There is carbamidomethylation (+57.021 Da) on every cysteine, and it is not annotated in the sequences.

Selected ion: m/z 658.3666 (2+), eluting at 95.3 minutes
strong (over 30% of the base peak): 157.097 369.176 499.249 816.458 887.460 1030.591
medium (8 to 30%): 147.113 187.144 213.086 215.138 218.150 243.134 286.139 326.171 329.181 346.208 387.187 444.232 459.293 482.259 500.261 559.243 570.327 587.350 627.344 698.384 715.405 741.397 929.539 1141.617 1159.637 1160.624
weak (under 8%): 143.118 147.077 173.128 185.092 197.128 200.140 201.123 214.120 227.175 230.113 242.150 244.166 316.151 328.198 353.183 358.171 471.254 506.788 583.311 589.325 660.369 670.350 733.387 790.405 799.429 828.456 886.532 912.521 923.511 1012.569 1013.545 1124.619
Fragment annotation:
mz,ion
147.113,y1
218.150,y2
346.208,y3
459.293,y4
587.350,y5
715.405,y6
816.458,y7
929.539,y8
1030.591,y9
1159.637,y10
157.097,b1
286.139,b2
387.187,b3
200.140,y2-H2O
201.123,y2-NH3
328.198,y3-H2O
329.181,y3-NH3
570.327,y5-NH3
698.384,y6-NH3
799.429,y7-NH3
912.521,y8-NH3
1012.569,y9-H2O
506.788,y9-H2O++
1141.617,y10-H2O
369.176,b3-H2O
482.259,b4-H2O
583.311,b5-H2O
187.144,TL-CO internal
197.128,TL-H2O internal
215.138,TL internal
230.113,TQ internal
242.150,QL internal
358.171,TQQ internal
471.254,LTQQ internal
Peptide call: (carb)-IETLTQQLQAK
Chance of being right: 0.99
Modified residues: carbamylation on the N-terminus | Molecular formula: C56H98N16O20 | Calculated monoisotopic mass: 1314.7143 Da | Explained intensity: 67% | Protein match: Prefoldin subunit 2 (PFDN2, Q9UHV9) | Taxon: Homo sapiens
Probable co-eluting peptide: VNTFSALLLEPYKPPSAQ (3+, m/z 659.02): y1 147.077, b2 214.120, y5 499.249, y6 627.344, b7 733.387, y7 790.405, y8 887.460

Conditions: The specimen is from Homo sapiens. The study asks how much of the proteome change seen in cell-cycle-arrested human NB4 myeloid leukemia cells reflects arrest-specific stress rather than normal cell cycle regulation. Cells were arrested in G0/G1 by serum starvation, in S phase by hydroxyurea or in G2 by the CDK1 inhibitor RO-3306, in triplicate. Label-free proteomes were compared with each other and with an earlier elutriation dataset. Sample conditions: strain: NB4; material: cells; medium: RPMI-1640; method: label-free nanoLC-MS/MS, Q Exactive, Top10 HCD. Which fragmentation method? HCD.